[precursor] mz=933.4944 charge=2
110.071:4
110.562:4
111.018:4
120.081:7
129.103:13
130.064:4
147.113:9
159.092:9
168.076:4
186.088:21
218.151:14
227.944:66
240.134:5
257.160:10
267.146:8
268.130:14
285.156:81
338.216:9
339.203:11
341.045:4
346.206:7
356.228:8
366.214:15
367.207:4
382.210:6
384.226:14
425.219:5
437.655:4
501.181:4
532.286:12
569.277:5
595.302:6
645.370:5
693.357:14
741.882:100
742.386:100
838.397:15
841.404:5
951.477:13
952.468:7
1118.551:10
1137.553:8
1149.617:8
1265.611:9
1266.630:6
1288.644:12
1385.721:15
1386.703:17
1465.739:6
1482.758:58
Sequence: QGVVPPGLTENELWQAK
Certainty: 0.99
Molecular formula: C84H132N22O26
Theoretical neutral mass: 1864.9683 Da
Bonds covered: 11 of 16
From protein: Sidoreflexin (Sfxn1, G5BPY0)
Residues whose order the peaks leave open: Q1-G2, G7-L8, T9-E12
Fragment annotation:
147.113 y1 +K
218.151 y2 +A
346.206 y3 +Q
532.286 y4 +W
645.370 y5 +L
1118.551 y9
1288.644 y11 +GL
1385.721 y12 +P
693.357 y12++
1482.758 y13 +P
741.882 y13++
186.088 b2 +QG
285.156 b3 +V
384.226 b4 +V
129.103 y1-H2O
1465.739 y13-NH3
168.076 b2-H2O
267.146 b3-H2O
268.130 b3-NH3
366.214 b4-H2O
257.160 a3
356.228 a4
159.092 immonium W
742.386 y13++ M+1

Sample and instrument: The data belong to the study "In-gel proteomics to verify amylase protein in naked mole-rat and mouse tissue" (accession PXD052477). Species listed for the study: Mus musculus and Heterocephalus glaber. The study asks how naked mole-rat hearts handle glycogen under anoxia and whether amylase protein is present in naked mole-rat and mouse organs. Heart, liver and brain homogenates from both species were separated by SDS-PAGE, and bands in the expected amylase size ranges were excised and analysed by proteomics to verify amylase. Experimental condition: extract: in-gel tryptic digest. Enzyme: trypsin. Spectra were acquired by HCD fragmentation; the instrument was Orbitrap Exploris 480.